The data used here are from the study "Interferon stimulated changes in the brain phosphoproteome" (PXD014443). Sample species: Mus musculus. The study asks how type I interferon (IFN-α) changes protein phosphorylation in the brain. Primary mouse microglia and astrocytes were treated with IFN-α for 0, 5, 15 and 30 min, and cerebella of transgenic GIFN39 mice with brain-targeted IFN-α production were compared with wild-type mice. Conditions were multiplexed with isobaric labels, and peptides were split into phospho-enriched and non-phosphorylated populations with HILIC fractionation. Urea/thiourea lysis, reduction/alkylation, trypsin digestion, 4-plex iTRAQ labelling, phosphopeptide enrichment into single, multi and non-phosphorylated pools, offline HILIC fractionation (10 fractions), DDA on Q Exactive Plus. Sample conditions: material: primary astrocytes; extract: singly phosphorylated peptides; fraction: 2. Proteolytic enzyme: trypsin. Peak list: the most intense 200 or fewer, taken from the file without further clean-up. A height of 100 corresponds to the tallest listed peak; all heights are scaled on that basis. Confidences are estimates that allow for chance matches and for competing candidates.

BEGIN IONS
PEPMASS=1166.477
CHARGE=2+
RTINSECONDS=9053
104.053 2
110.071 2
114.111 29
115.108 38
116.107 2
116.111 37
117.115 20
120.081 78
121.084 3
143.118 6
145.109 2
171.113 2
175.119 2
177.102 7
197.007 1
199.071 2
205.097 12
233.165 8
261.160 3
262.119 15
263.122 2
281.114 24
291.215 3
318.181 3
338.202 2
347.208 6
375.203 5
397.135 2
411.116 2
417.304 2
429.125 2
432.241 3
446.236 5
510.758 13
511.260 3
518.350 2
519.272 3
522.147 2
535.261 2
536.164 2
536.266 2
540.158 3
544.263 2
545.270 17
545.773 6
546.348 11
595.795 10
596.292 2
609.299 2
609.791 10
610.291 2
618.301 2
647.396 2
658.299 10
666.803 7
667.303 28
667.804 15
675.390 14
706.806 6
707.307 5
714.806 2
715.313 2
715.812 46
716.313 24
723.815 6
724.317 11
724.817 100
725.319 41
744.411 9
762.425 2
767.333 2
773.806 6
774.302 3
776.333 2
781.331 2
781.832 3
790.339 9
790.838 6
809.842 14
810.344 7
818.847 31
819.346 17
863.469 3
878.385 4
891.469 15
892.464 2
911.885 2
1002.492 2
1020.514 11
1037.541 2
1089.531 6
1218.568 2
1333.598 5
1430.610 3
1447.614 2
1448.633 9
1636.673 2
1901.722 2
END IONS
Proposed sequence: [+144.1021]-K[+144.1021]EESEES[+79.9663]EDDMGFGLFD, probability 99%
Modified residues: an iTRAQ 4-plex tag on the N-terminus, an iTRAQ 4-plex tag on K1 and phosphorylation on S7 | Formula: C90[13C]6H143N20[15N]2O41PS | Calculated mass: 2330.9381 Da | Intensity explained: 71% | Source protein: Large ribosomal subunit protein P1 (Rplp1, P47955) | Position in protein: 98-114 | Species: Mus musculus | Precursor neutral mass: 2330.939 Da
Peak annotations:
281.114	y2
417.304	b1
546.348	b2
675.390	b3
762.425	b4
891.469	b5
1020.514	b6
773.806	b10^2
744.411	b4-H2O
1002.492	b6-H2O
1089.531	b7-H3PO4
1218.568	b8-H3PO4
609.791	b8-H3PO4^2
1333.598	b9-H3PO4
667.303	b9-H3PO4^2
1448.633	b10-H3PO4
724.817	b10-H3PO4^2
790.339	b11-H3PO4^2
1636.673	b12-H3PO4
818.847	b12-H3PO4^2
518.350	a2
647.396	a3
863.469	a5
143.118	internal-GL-CO
171.113	internal-GL
177.102	internal-GF-CO
205.097	internal-GF
233.165	internal-LF-CO
261.160	internal-LF
262.119	internal-GFG
318.181	internal-FGL
375.203	internal-GFGL
104.053	imm(M)
120.081	imm(F)
145.109	intact tag
114.111	reporter
115.108	reporter
116.107	reporter
116.111	reporter
117.115	reporter
121.084	imm(F)+i
263.122	internal-GFG+i
610.291	b8-H3PO4^2+i
667.804	b9-H3PO4^2+i
725.319	b10-H3PO4^2+i
774.302	b10^2+i
790.838	b11-H3PO4^2+i
819.346	b12-H3PO4^2+i